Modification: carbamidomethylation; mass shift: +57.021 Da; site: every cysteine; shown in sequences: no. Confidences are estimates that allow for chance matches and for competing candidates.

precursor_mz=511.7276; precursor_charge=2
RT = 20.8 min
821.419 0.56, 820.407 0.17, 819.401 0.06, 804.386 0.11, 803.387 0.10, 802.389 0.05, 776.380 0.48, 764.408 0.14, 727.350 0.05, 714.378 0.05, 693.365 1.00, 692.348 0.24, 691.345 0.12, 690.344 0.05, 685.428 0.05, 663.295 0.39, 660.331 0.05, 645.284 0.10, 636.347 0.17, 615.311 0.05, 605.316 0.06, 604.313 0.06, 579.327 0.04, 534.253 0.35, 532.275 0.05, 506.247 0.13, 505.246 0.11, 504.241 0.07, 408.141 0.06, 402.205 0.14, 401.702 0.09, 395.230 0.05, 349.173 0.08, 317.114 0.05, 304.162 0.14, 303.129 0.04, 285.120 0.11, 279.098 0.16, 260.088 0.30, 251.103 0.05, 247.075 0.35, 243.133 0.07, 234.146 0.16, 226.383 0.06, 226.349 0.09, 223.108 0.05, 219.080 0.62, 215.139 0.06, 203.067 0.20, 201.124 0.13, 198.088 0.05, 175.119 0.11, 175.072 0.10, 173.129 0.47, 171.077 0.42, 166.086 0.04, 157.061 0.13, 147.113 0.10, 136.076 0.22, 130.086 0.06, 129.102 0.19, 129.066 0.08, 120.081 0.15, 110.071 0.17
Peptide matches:
1. DMLEGQDSK, 99%
Chemical formula: C40H67N11O18S; Mass error: +2.0 ppm; Matched intensity: 28%; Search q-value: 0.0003; Taxon: Homo sapiens; Observed mass: 1021.441 Da; Order taken from the database: D1-M2, G5-Q6
Fragment assignments: 129.10 y1-H2O, 130.09 y1-NH3, 147.11 y1, 219.08 a2, 234.15 y2, 247.08 b2, 349.17 y3, 534.25 y5, 645.28 y6-H2O, 663.30 y6, 776.38 y7

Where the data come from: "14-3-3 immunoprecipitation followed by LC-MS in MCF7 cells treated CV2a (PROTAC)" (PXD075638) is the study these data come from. The sample originates from Homo sapiens. Recorded for this sample: strain: MCF7; material: cells; extract: pan-14-3-3 immunoprecipitation. Enzyme used for proteolysis: trypsin. The measurements used Orbitrap Exploris 480 as the mass spectrometer and HCD for fragmentation.